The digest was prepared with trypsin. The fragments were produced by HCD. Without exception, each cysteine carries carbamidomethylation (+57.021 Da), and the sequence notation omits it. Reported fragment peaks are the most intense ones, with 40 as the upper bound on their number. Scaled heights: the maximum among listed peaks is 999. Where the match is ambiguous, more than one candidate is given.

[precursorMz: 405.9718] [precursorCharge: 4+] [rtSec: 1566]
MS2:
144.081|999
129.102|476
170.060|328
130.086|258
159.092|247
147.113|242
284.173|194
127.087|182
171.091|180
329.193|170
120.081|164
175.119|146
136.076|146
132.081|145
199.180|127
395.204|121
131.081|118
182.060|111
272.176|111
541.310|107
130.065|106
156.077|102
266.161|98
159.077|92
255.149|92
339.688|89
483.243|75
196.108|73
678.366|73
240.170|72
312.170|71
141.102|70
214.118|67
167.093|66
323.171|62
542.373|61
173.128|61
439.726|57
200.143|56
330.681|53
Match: unknown
Measured neutral mass: 1619.858 Da